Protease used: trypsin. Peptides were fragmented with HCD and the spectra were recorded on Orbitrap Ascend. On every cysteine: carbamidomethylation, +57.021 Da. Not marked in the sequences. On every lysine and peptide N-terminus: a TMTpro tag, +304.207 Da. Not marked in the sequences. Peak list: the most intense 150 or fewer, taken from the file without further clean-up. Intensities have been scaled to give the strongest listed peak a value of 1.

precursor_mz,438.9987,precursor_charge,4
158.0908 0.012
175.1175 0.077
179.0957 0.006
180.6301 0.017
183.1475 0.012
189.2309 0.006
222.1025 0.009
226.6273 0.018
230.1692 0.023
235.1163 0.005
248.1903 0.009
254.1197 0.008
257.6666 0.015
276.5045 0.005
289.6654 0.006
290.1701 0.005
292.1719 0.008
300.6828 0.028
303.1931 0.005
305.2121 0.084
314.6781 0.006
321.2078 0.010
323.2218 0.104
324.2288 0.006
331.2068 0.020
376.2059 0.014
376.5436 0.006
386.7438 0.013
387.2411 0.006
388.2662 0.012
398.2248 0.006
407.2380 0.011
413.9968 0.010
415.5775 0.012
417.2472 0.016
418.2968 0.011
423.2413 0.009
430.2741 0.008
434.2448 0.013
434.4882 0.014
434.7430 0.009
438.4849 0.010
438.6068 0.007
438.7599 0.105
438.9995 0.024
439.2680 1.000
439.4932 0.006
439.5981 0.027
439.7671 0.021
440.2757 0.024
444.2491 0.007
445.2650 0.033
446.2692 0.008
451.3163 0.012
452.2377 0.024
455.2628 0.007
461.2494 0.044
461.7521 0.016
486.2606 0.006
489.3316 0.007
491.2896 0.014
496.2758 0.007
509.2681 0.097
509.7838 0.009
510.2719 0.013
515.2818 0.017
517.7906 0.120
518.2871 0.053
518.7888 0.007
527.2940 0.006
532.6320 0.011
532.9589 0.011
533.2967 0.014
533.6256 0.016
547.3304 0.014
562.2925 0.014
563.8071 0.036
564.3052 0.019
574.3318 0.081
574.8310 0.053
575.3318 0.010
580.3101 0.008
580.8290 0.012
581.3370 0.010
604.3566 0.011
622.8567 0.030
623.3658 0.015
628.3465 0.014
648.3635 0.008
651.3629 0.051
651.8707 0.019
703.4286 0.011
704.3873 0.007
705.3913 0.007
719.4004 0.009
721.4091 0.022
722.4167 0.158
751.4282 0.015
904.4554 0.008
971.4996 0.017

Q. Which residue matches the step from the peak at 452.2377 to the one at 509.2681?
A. Taking the difference yields 57.0304, in agreement with glycine (G), residue mass 57.0215.

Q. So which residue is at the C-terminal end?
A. The residue is arginine (R).

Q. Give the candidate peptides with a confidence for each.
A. {"M[Oxidation]GPLINRPHLER": "very strong, 99%"}

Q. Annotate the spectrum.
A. 158.09: y1-NH3, 175.12: y1, 305.21: tag ion, 415.58: y10+++, 417.25: y3, 434.49: precursor-H2O++++, 434.74: precursor-H2O++++ 13C, 439.00: precursor++++, 452.24: b1, 461.25: y7++, 461.75: y7++ 13C, 509.27: b2, 510.27: b2 13C, 517.79: y8++, 574.33: y9++, 574.83: y9++ 13C, 575.33: y9++ 13C2, 622.86: y10++, 719.40: b4, 904.46: y7-NH3

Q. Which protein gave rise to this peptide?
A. 4-trimethylaminobutyraldehyde dehydrogenase (ALDH9A1, P49189, Homo sapiens), residues 327 to 338 (shared; other genes: 1).